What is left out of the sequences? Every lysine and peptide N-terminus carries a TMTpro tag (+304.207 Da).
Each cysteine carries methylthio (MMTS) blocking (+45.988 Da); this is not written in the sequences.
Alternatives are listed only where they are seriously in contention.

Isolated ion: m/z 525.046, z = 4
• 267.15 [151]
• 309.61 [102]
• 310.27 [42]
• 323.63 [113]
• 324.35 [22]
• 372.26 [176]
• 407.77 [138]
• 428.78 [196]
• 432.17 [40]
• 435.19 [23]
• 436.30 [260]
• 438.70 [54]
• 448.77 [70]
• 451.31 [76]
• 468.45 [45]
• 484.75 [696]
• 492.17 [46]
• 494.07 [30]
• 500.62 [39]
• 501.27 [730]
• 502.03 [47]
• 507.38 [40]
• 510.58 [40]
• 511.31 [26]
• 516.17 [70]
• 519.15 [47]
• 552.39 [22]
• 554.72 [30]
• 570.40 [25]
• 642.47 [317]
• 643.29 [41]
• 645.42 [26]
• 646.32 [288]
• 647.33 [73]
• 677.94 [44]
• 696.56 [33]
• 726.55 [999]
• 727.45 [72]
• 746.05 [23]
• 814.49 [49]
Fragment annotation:
642.47,y_12 2+
428.78,y_12 3+
677.94,y_13 2+ +A
726.55,y_14 2+ +P
436.30,b_1 +M
267.15,b_2 2+ +P
646.32,b_3 +L
372.26,b_4 2+ +P
814.49,b_5 +A
407.77,b_5 2+
323.63,y_9-H2O 3+ or b_3 2+
484.75,y_14 3+ or y_9-H2O 2+
647.33,b_3 M+1
Best candidate: MPLPAPSLSHQPPPAPR (prob. 90%)
Theoretical neutral mass: 2096.1526 Da
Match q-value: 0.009
From protein: YLP motif-containing protein 1 (YLPM1, P49750)
Species: Homo sapiens

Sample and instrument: Biological source: Homo sapiens. Digestion: trypsin. Acquisition: CID on Orbitrap Fusion Lumos. Fragment masses are of low resolution, good to about 0.5 m/z.